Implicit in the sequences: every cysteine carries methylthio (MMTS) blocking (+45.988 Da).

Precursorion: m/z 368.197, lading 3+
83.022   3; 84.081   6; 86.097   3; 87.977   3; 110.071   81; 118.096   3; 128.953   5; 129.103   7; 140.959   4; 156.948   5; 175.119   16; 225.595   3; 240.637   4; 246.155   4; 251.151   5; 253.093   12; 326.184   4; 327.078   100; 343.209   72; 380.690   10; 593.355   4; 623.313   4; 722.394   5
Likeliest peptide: HDKELHPAR [99%]
Mods: none
Calculated mass: 1101.5679 Da
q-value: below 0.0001
Taxon: Saccharomyces cerevisiae
Neutral mass: 1101.569 Da
Order not shown by the fragments: H1-D2
Fragment matches: 84.081 immonium K-NH3, 86.097 immonium L/I, 110.071 immonium H, 175.119 y1+, 240.637 y4++, 246.155 y2+, 251.151 internal LH, 253.093 b2+, 326.184 y3-NH3+, 343.209 y3+, 380.690 b6++, 593.355 y5+, 623.313 b5+, 722.394 y6+

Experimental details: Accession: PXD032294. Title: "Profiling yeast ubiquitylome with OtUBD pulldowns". Origin (species): Saccharomyces cerevisiae. Recorded for this sample: material: whole cell lysate, affinity pulldown eluate; medium: YPD; time: mid-exponential phase. The sample was digested using trypsin. The instrument was Q Exactive.